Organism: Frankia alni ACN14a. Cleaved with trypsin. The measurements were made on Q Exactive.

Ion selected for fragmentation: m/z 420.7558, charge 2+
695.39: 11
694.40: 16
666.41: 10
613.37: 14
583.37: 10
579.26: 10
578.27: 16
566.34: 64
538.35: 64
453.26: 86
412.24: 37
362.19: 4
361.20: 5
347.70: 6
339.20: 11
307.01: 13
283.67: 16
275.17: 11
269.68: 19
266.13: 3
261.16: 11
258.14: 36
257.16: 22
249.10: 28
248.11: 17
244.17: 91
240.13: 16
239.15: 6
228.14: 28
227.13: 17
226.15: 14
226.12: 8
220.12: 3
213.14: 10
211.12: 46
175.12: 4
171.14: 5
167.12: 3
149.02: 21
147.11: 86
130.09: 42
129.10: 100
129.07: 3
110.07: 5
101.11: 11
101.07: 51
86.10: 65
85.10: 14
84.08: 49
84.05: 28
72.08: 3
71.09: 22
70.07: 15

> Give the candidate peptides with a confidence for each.
1. ARPQIQK: 98%

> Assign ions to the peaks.
147.11 [y1 +K], 275.17 [y2 +Q], 613.37 [y5 +PQI], 228.14 [b2 +AR], 453.26 [b4 +PQ], 227.13 [b4 2+], 566.34 [b5 +I], 283.67 [b5 2+], 694.40 [b6 +Q], 347.70 [b6 2+], 129.10 [y1-H2O], 130.09 [y1-NH3], 257.16 [y2-H2O], 258.14 [y2-NH3], 211.12 [b2-NH3], 538.35 [a5], 666.41 [a6], 412.24 [precursor-NH3 2+], 226.12 [int(PQ)], 70.07 [Imm-P], 84.05 [Imm-Q-NH3], 84.08 [Imm-K-NH3], 86.10 [Imm-L/I], 101.07 [Imm-Q], 101.11 [Imm-K]